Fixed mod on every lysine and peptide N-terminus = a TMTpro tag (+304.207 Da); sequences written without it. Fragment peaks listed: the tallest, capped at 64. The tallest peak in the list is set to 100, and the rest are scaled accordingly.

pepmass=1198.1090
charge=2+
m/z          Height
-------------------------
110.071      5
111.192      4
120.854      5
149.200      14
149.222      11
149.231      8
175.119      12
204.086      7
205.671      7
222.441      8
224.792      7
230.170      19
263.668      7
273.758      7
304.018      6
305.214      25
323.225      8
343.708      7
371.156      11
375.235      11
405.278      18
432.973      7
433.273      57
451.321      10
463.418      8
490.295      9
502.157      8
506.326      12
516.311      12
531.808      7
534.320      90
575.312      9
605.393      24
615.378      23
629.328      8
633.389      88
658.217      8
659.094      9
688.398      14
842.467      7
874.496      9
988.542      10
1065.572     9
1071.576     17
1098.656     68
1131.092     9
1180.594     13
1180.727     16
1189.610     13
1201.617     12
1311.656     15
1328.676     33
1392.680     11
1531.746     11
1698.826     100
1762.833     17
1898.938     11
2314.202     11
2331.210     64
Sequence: QTVPASDQEM[Oxidation]NSVLAELSR
Reliability: secure, 99%
Alternatives: none
Modified residues: oxidation on M10; Formula: C93[13C]7H168N26[15N]2O37S; Calculated mass: 2394.2021 Da; Error: +0.5 ppm; Cleavages seen: 10 of 18; From protein: Plexin-B1 (Plxnb1, Q8CJH3); Position in protein: 2042-2060; Organism: Mus musculus; Observed mass: 2394.203 Da
Peak labels: 175.119 [y1], 305.214 [intact tag], 371.156 [int. PASD], 375.235 [y3], 405.278 [a1], 433.273 [b1], 506.326 [a2], 516.311 [b2-18], 534.320 [b2], 575.312 [y5], 605.393 [a3], 615.378 [b3-18], 633.389 [b3], 688.398 [y6], 874.496 [y8], 988.542 [y9], 1071.576 [y10-64], 1328.676 [y12-64], 1392.680 [y12], 1698.826 [y16-64], 1762.833 [y16], 1898.938 [y18-64]

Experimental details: The origin of the sample is Mus musculus. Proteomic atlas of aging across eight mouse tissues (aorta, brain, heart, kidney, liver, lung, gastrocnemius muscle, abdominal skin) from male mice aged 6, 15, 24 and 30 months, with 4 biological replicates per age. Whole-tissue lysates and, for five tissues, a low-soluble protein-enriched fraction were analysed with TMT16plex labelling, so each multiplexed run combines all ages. Recorded for this sample: strain: C57BL/6J; genotype: wild type; mixed in run: ages 6, 15, 24 and 30 months. The peptides come from proteins digested with trypsin. Acquired on Orbitrap Fusion Lumos.